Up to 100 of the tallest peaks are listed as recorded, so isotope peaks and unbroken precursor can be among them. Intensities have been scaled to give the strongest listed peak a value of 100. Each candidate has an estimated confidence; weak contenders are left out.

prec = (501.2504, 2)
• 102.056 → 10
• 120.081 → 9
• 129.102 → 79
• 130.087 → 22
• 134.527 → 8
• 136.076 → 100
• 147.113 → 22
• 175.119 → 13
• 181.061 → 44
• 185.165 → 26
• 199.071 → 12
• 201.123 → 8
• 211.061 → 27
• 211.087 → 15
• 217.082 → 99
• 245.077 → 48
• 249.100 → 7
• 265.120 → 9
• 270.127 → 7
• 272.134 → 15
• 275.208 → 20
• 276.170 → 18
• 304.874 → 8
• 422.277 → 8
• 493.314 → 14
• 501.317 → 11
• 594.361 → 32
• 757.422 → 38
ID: DEYTAFKK
How sure: 0.99
Molecular formula: C46H68N10O15; Monoisotopic mass: 1000.4866 Da; Explained intensity: 73%; From protein: Nicotinate phosphoribosyltransferase (pncB, O32090); Protein positions: 214-221; Precursor neutral mass: 1000.486 Da; Residues whose order the peaks leave open: D1-E2
Assigned peaks: 102.056 [E immonium], 120.081 [F immonium], 129.102 [y1-H2O], 130.087 [y1-NH3], 136.076 [Y immonium], 147.113 [y1], 217.082 [a2], 245.077 [b2], 265.120 [int(YT)], 275.208 [y2], 276.170 [int(FK)], 422.277 [y3], 493.314 [y4], 594.361 [y5], 757.422 [y6]

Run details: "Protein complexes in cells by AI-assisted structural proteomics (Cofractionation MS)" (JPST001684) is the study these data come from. Sample: Bacillus subtilis subsp. subtilis str. 168. Sample conditions: strain: 168. Digestion: trypsin. The mass spectrometer was Q Exactive.